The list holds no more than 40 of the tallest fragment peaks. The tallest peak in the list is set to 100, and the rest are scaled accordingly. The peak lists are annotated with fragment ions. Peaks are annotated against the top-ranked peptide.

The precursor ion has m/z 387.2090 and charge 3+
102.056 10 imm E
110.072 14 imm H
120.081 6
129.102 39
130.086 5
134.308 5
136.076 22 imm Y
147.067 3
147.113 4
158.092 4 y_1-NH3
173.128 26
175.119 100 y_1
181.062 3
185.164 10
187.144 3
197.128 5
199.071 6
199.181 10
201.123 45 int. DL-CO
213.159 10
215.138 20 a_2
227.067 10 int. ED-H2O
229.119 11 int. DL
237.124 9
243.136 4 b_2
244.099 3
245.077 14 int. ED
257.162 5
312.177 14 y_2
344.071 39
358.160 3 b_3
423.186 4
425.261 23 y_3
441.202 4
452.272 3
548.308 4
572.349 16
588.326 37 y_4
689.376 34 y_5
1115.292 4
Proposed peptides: {"IEDLTYLHR": 0.99}
PTMs: none; Calculated monoisotopic mass: 1158.6033 Da; Mass error: +1.6 ppm; Intensity explained: 62%; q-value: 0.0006; Protein: UPF0435 protein YfkK (yfkK, O35019); Position in protein: 38-46; Organism: Bacillus subtilis

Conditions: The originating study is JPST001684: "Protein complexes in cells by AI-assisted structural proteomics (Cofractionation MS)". organism=Bacillus subtilis subsp. subtilis str. 168. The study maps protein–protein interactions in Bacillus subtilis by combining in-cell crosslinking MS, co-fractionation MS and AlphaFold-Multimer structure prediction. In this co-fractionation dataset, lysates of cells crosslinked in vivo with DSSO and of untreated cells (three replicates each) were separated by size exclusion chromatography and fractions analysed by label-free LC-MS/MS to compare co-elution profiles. Sample details: strain: 168. Proteolysis was carried out with trypsin. Mass spectrometer: Q Exactive.